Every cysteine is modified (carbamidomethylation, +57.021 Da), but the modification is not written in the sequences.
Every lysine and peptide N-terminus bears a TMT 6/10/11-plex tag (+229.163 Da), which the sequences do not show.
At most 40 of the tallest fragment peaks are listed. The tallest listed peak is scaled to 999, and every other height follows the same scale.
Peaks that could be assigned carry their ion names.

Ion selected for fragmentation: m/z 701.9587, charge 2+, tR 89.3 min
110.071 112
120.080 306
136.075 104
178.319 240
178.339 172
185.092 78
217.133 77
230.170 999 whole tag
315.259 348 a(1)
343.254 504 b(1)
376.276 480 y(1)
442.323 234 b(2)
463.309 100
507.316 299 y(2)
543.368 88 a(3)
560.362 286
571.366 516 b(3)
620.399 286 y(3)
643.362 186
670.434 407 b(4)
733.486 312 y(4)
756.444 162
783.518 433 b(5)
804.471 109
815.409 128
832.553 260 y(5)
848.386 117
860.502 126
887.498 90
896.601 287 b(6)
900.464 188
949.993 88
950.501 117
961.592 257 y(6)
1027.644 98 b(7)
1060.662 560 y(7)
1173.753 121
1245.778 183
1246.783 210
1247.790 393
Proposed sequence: IVEVLLMK
Assignment confidence: 99%
Mods: only the fixed ones
Calculated monoisotopic mass: 1401.9035 Da
Precursor error: -0.5 ppm
Explained intensity: 63%

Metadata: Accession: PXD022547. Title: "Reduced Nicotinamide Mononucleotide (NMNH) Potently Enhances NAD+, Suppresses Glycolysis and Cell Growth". Material from Homo sapiens was analysed. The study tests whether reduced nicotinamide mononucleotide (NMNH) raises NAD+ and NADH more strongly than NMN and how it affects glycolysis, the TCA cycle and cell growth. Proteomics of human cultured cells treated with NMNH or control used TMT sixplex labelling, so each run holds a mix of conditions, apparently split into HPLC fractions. The sample: material: cultured cells. Digestion protease: trypsin. The measurements used Orbitrap Fusion Lumos as the mass spectrometer and HCD for fragmentation.